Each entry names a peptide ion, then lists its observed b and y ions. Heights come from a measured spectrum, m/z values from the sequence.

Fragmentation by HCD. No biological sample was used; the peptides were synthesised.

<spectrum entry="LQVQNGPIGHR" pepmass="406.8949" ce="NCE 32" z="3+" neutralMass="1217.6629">
<mz>156.593 175.119 185.103 242.150 290.172 312.178 318.682 341.218 369.199 375.704 439.733 469.277 482.283 489.267 579.336 636.358 640.341 750.401 878.459 977.528</mz>
<relInt>2 37 2 46 16 15 9 9 100 5 3 9 36 4 42 37 7 58 13 1</relInt>
<annotation>"y2++" "y1" "y3++" "b2" "y5++" "y2" "y6++" "b3" "y3" "y7++" "y8++" "b4" "y4" "y9++" "y5" "y6" "b6" "y7" "y8" "y9"</annotation>
</spectrum>

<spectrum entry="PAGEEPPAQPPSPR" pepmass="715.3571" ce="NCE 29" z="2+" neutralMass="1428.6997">
<mz>169.097 175.119 226.119 272.172 355.161 359.204 425.233 473.759 484.204 553.309 581.257 681.368 749.346 752.405 849.458 877.405 946.510 974.458 1075.553 1158.543 1204.596 1261.617 1332.654</mz>
<relInt>11 1 8 2 18 1 2 40 35 34 5 4 2 2 17 11 100 1 15 1 3 12 4</relInt>
<annotation>"b2" "y1" "b3" "y2" "b4" "y3" "y8++" "y9++" "b5" "y5" "b6" "y6" "b8" "y7" "y8" "b9" "y9" "b10" "y10" "b12" "y11" "y12" "y13"</annotation>
</spectrum>

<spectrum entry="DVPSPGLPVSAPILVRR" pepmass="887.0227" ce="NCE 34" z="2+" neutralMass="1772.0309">
<mz>175.119 215.103 312.155 331.220 399.187 430.288 456.293 496.240 543.373 553.262 554.353 610.896 639.406 666.346 687.933 731.449 753.509 779.975 824.547 829.509 911.578 1010.647 1020.536 1107.700 1220.784 1277.805 1374.858</mz>
<relInt>31 6 5 2 3 1 1 1 2 1 23 4 2 4 53 6 6 68 2 100 4 2 1 20 1 1 2</relInt>
<annotation>"y1" "b2" "b3" "y2" "b4" "y3" "y8++" "b5" "y4" "b6" "y10++" "y11++" "y12++" "b7" "y13++" "y14++" "y6" "y15++" "y7" "y16++" "y8" "y9" "b11" "y10" "y11" "y12" "y13"</annotation>
</spectrum>

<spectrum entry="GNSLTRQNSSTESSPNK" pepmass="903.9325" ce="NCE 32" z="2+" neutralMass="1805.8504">
<mz>147.113 172.072 259.104 261.156 358.208 445.241 532.273 629.337 638.300 661.315 757.395 762.363 774.884 818.400 830.880 849.395 871.438 936.427 958.470 1045.502 1050.470 1146.550 1178.528 1275.592 1334.630 1362.624 1449.656</mz>
<relInt>7 1 4 10 100 25 24 5 2 6 5 3 2 5 2 7 8 3 8 6 5 6 6 28 2 17 51</relInt>
<annotation>"y1" "b2" "b3" "y2" "y3" "y4" "y5" "b6" "b12++" "y6" "b7" "y7" "y14++" "y15++" "b16++" "y8" "b8" "y9" "b9" "b10" "y10" "b11" "y11" "b12" "y12" "b13" "b14"</annotation>
</spectrum>

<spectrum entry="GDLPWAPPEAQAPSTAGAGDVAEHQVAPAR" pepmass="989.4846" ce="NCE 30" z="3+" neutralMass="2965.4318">
<mz>175.119 286.140 343.209 383.193 414.246 454.241 513.314 569.272 625.318 640.309 641.373 778.432 867.432 902.950 907.474 978.512 1077.580 1115.546 1164.072 1199.591 1249.628 1377.687 1448.724 1733.857</mz>
<relInt>3 3 13 7 11 2 4 6 3 23 2 10 16 8 4 7 7 9 100 4 3 7 3 7</relInt>
<annotation>"y1" "b3" "y3" "b4" "y4" "y8++" "y5" "b5" "y12++" "b6" "y6" "y7" "y18++" "y19++" "y8" "y9" "y10" "y23++" "y24++" "y25++" "y12" "y14" "y15" "y18"</annotation>
</spectrum>

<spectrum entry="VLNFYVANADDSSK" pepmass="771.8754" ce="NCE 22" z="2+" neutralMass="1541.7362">
<mz>147.113 213.160 234.145 321.177 327.203 436.204 474.271 535.243 551.231 608.778 622.268 637.334 665.799 722.341 807.348 906.416 921.483 992.520 1069.480 1107.547 1216.548 1222.574 1309.606 1330.591 1396.638 1443.675</mz>
<relInt>3 34 3 6 52 7 34 2 11 2 14 33 30 9 100 86 2 3 80 1 28 1 1 30 1 1</relInt>
<annotation>"y1" "b2" "y2" "y3" "b3" "y4" "b4" "y10++" "y5" "y11++" "y6" "b5" "y12++" "y13++" "y8" "y9" "b8" "b9" "y10" "b10" "y11" "b11" "b12" "y12" "b13" "y13"</annotation>
</spectrum>

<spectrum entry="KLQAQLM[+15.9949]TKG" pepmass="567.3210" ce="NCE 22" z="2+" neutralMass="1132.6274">
<mz>204.134 242.186 305.182 370.245 441.282 452.217 465.758 503.273 529.805 565.301 569.341 682.425 693.360 764.397 829.460 892.456 930.508 1005.540</mz>
<relInt>26 36 21 28 19 20 8 27 80 30 20 27 17 67 56 97 70 100</relInt>
<annotation>"y2" "b2" "y3" "b3" "b4" "y4" "b8++" "y9++" "b9++" "y5" "b5" "b6" "y6" "y7" "b7" "y8" "b8" "y9"</annotation>
</spectrum>

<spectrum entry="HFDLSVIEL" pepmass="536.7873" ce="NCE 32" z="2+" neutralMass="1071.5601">
<mz>132.102 261.145 285.135 374.229 400.162 513.246 600.278 699.346 812.430 941.473</mz>
<relInt>40 10 24 3 20 29 40 100 39 12</relInt>
<annotation>"y1" "y2" "b2" "y3" "b3" "b4" "b5" "b6" "b7" "b8"</annotation>
</spectrum>

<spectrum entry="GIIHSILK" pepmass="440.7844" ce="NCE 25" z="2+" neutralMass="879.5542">
<mz>147.113 171.113 260.197 284.197 299.190 355.732 421.256 460.313 508.288 597.372 621.372 710.456 734.456</mz>
<relInt>83 34 22 11 5 100 12 24 6 71 22 63 29</relInt>
<annotation>"y1" "b2" "y2" "b3" "y5++" "y6++" "b4" "y4" "b5" "y5" "b6" "y6" "b7"</annotation>
</spectrum>

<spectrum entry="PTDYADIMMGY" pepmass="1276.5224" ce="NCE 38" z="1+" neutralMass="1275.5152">
<mz>182.081 199.108 239.103 314.135 370.143 477.198 548.235 663.262 776.346</mz>
<relInt>2 22 2 100 1 25 20 61 4</relInt>
<annotation>"y1" "b2" "y2" "b3" "y3" "b4" "b5" "b6" "b7"</annotation>
</spectrum>

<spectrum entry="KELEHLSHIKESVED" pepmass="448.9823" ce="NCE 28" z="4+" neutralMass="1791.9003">
<mz>134.045 258.145 263.087 319.169 325.507 375.711 419.227 448.914 477.925 487.756 500.271 510.947 544.298 553.962 608.346 637.330 672.867 706.325 716.383 750.414 765.917 837.446 1087.589</mz>
<relInt>100 2 7 6 2 3 2 32 15 15 11 43 14 17 5 10 11 2 11 4 6 3 3</relInt>
<annotation>"y1" "b2" "y2" "b5++" "b8+++" "b6++" "b7++" "b11+++" "b12+++" "b8++" "b4" "b13+++" "b9++" "b14+++" "b10++" "b5" "b11++" "y6" "b12++" "b6" "b13++" "b7" "b9"</annotation>
</spectrum>

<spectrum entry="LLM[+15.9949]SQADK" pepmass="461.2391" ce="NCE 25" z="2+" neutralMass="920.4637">
<mz>147.113 227.175 348.155 374.211 404.697 548.267 589.301 660.339 695.303 808.387</mz>
<relInt>17 8 2 3 6 5 9 100 15 7</relInt>
<annotation>"y1" "b2" "y6++" "b3" "y7++" "y5" "b5" "b6" "y6" "y7"</annotation>
</spectrum>